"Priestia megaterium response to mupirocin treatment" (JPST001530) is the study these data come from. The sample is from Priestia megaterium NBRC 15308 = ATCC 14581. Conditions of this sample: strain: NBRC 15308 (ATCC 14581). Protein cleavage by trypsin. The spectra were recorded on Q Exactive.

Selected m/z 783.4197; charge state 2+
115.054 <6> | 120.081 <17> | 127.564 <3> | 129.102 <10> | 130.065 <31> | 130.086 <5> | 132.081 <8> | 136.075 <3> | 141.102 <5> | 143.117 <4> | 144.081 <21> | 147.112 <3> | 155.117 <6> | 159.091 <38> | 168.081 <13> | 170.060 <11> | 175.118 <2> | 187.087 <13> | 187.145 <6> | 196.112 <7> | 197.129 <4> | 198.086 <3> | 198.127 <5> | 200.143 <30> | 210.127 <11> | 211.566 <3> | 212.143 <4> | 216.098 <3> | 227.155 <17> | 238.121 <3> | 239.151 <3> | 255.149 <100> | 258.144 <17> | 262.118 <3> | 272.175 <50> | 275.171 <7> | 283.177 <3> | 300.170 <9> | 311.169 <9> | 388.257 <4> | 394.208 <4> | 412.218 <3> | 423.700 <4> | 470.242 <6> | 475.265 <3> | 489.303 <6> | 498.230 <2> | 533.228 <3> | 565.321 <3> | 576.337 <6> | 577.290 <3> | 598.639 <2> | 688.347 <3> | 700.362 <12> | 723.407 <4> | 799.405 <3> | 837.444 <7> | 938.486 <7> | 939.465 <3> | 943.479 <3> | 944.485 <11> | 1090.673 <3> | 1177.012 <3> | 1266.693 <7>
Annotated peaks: immonium F at 120.081; y1-H2O+ at 129.102; y1-NH3+ at 130.086; y1+ at 147.112; immonium W at 159.091; int. GGT-H2O at 198.086; int. GGT at 216.098; y2-NH3+ at 258.144; a2+ at 272.175; y2+ at 275.171; b2+ at 300.170; y3+ at 388.257; y4+ at 489.303; y5+ at 576.337; y6+ at 723.407; y7+ at 837.444; y8+ at 938.486; y12+ at 1266.693
Candidates:
  WLGGTLTNFSTIQK, near certain
Calculated monoisotopic mass: 1564.8249 Da
Intensity explained: 33%
Bond coverage: 9 of 13
Organism: Priestia megaterium